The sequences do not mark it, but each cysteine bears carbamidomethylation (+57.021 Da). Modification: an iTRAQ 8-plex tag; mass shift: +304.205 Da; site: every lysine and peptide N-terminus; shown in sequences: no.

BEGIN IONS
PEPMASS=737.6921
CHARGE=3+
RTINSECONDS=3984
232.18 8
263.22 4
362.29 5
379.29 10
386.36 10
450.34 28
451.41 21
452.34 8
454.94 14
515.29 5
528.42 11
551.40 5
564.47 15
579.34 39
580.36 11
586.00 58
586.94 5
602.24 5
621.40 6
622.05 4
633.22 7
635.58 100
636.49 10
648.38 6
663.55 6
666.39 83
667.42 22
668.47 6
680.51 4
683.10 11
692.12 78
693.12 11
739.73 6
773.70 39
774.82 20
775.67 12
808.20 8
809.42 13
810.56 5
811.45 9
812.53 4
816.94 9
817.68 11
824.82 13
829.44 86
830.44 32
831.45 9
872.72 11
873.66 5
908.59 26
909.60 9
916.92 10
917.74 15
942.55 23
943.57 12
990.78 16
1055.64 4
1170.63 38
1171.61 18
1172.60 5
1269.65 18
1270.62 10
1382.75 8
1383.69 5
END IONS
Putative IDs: {"M[+15.9949]VEEVFDVLYSEAM[+15.9949]GR": "99%"}
PTMs: oxidation on M1 and oxidation on M14 | Molecular formula: C89[13C]7H151N22[15N]O32S2 | Monoisotopic mass: 2210.0542 Da | Share of listed intensity explained: 80% | Bond coverage: 13 of 15 | Measured neutral mass: 2210.054 Da
Peak annotations: 232.18 y2, 379.29 y3, 450.34 y4, 579.34 y5, 666.39 y6, 829.44 y7, 942.55 y8, 551.40 b2, 680.51 b3, 809.42 b4, 908.59 b5, 454.94 b5^2+, 1055.64 b6, 528.42 b6^2+, 1170.63 b7, 586.00 b7^2+, 1269.65 b8, 635.58 b8^2+, 1382.75 b9, 692.12 b9^2+, 773.70 b10^2+, 816.94 b11^2+, 916.92 b13^2+, 990.78 b14^2+, 362.29 y3-17, 648.38 y6-18, 811.45 y7-18, 683.10 b9-18^2+, 808.20 b11-18^2+, 872.72 b12-18^2+, 580.36 y5 iso1, 667.42 y6 iso1, 810.56 b4 iso1, 812.53 y7-18 iso1, 830.44 y7 iso1, 909.60 b5 iso1, 943.57 y8 iso1, 1171.61 b7 iso1, 1270.62 b8 iso1, 1383.69 b9 iso1

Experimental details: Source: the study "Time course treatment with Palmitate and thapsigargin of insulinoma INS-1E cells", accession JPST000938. Sample species: Rattus rattus. The sample: material: INS-1E insulinoma cells; strain: INS-1E. The protease here was trypsin. Which instrument and fragmentation? LTQ Orbitrap Velos and CID. Fragments were measured at unit resolution, so match them within 0.5 m/z.